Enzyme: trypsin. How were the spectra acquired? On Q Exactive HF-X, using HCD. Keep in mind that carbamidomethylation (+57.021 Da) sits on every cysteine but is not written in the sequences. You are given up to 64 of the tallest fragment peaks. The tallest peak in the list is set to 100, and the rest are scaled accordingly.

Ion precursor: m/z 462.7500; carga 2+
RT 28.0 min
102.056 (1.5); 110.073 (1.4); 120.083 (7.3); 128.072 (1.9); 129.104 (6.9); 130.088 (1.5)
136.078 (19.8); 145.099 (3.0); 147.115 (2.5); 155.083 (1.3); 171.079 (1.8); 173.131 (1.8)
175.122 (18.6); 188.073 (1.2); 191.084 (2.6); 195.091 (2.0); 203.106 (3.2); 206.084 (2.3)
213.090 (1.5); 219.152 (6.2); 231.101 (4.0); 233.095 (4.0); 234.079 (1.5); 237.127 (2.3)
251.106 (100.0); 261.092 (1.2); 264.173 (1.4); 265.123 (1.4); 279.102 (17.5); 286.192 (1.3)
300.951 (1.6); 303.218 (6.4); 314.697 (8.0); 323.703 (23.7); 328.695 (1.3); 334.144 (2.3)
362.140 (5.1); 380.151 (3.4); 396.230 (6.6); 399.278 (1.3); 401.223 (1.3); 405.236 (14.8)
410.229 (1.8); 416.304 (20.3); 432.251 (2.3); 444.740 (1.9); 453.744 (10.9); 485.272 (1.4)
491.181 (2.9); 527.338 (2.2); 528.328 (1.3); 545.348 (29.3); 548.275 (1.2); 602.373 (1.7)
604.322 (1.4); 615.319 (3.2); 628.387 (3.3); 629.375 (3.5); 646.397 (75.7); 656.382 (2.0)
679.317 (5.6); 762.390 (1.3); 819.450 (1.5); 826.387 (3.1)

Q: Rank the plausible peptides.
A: DYTELKR
Confidence in the match: 0.99
Runners-up: none

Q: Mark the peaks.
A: {"imm. E": 102.06, "imm. Y": 136.08, "y1": 175.12, "TE-CO internal": 203.11, "TE-H2O internal": 213.09, "TE internal": 231.10, "YT-CO internal": 237.13, "a2": 251.11, "b2-H2O": 261.09, "y4-H2O++": 264.17, "YT internal": 265.12, "b2": 279.10, "y2-NH3": 286.19, "y2": 303.22, "y5-H2O++": 314.70, "y5++": 323.70, "b3-H2O": 362.14, "b3": 380.15, "y6-H2O++": 396.23, "y3-NH3": 399.28, "y6++": 405.24, "y3": 416.30, "prec-H2O++": 453.74, "b4-H2O": 491.18, "y4-H2O": 527.34, "y4": 545.35, "y5-H2O": 628.39, "y5-NH3": 629.38, "y5": 646.40}

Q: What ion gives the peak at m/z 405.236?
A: The ion y6++ accounts for m/z 405.236: the last 6 residues (YTELKR), charge 2+.

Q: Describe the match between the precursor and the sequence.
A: m/z calculated: 462.7429. Resulting error: +15.3 ppm.

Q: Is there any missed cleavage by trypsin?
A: Yes, 1: after K6.